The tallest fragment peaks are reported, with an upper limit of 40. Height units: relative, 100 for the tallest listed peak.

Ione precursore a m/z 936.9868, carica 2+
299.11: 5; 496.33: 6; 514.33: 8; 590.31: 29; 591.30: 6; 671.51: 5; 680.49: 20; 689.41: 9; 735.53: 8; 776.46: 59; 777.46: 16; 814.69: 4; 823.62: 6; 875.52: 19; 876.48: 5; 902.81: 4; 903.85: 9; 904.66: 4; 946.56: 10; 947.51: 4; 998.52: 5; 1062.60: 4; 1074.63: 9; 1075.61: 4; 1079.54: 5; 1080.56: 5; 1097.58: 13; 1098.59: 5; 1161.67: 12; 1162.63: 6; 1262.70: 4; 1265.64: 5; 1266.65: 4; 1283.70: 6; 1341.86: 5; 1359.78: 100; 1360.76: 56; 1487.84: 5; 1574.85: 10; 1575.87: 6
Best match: NLASQPTSQAVSVSQEVK - 99%
Monoisotopic mass: 1871.9589 Da; Mass error: +0.1 ppm; Share of listed intensity explained: 93%; Protein: P146 adhesin like-protein, p97 paralog (p146, Q5ZZM3); Position in protein: 665-682; Species: Mesomycoplasma hyopneumoniae; Measured neutral mass: 1871.959 Da; Order not shown by the fragments: N1-L2, S14-K18
Interpreted peaks:
299.11	b3
496.33	b5-H2O
514.33	b5
590.31	y5
591.30	y5 iso1
680.49	y13++
689.41	y6
735.53	y14-H2O++
776.46	y7
777.46	y7 iso1
823.62	y16++
875.52	y8
876.48	y8 iso1
946.56	y9
947.51	y9 iso1
998.52	b10
1074.63	y10
1075.61	y10 iso1
1079.54	b11-H2O
1080.56	b11-NH3
1097.58	b11
1098.59	b11 iso1
1161.67	y11
1162.63	y11 iso1
1262.70	y12
1265.64	b13-H2O
1283.70	b13
1341.86	y13-H2O
1359.78	y13
1360.76	y13 iso1
1487.84	y14
1574.85	y15
1575.87	y15 iso1

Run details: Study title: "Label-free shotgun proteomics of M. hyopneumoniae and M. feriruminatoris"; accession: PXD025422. Species listed for the study: Mesomycoplasma hyopneumoniae 232 and Mycoplasma feriruminatoris. Recorded for this sample: strain: 232; material: cells; medium: Hayflick medium without glucose with 0.5% sodium pyruvate; time: 48 h growth. Proteolysis was carried out with trypsin. The instrument in this experiment was LTQ Orbitrap Velos; ions were fragmented by CID. Expect fragment mass errors of up to 0.5 m/z.